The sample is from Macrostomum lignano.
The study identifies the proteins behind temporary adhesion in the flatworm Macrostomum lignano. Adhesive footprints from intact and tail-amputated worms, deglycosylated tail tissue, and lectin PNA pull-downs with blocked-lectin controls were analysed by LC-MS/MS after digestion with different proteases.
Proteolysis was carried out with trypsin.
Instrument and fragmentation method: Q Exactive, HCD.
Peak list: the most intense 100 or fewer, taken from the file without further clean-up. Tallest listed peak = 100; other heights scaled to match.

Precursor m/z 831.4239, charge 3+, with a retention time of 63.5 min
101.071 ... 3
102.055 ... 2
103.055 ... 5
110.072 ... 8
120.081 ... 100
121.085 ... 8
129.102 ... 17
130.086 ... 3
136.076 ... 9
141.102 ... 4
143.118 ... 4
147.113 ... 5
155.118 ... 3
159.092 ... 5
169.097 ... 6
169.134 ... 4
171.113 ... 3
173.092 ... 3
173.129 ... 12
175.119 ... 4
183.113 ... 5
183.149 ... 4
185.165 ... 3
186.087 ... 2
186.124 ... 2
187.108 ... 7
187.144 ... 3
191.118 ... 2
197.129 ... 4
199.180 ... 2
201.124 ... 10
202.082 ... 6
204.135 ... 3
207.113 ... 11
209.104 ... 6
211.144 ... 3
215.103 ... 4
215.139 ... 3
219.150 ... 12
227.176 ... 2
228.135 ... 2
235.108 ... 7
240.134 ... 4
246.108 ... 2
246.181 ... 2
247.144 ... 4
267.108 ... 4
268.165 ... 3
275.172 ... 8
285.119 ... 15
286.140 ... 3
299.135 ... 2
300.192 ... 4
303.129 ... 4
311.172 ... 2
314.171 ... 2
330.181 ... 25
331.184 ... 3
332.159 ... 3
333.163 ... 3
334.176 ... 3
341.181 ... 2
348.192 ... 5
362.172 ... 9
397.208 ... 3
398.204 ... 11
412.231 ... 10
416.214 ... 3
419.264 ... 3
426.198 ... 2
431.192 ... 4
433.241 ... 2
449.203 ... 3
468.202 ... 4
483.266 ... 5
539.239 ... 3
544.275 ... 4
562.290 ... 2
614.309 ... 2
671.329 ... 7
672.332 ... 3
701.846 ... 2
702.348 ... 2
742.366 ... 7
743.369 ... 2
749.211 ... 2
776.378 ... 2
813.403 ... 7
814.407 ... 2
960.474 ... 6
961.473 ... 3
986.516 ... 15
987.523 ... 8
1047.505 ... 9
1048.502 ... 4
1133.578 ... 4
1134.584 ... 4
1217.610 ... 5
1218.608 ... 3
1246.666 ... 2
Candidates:
#1 LSFVDVATGSLGQGLSFAAGMAHAGK: 0.99
Modified residues: none
Formula: C110H174N30O34S
Calculated monoisotopic mass: 2491.2529 Da
Precursor mass error: -1.2 ppm
Backbone bonds with an ion: 16 of 25
Ion assignments:
120.081 Imm-F
330.181 b3-H2O
129.102 y1-H2O
219.150 FV-CO internal
173.129 a2
207.113 SF-CO internal
412.231 y4
201.124 b2
362.172 FVD internal
1047.505 y11
121.085 Imm-F M+1
110.072 Imm-H
275.172 y3
742.366 y8
235.108 SF internal
813.403 y9
671.329 y7
187.108 y2-NH3
209.104 AH internal
960.474 y10
348.192 b3
483.266 y5
1217.610 y13
183.113 b2-H2O
147.113 y1
215.103 VD internal
143.118 VA-CO internal
1048.502 y11 M+1
544.275 b5-H2O
247.144 FV internal
130.086 y1-NH3
204.135 y2
672.332 y7 M+1
101.071 Imm-Q
961.473 y10 M+1
331.184 b3-H2O M+1
171.113 VA internal
1218.608 y13 M+1
173.092 AT internal
449.203 SFVD internal
286.140 DVA internal
334.176 SFV internal
701.846 y15(2+)
246.108 TGS internal
314.171 VDV internal
743.369 y8 M+1
186.087 GQ internal
562.290 b5
186.124 y2-H2O
814.407 y9 M+1
702.348 y15(2+) M+1
614.309 y6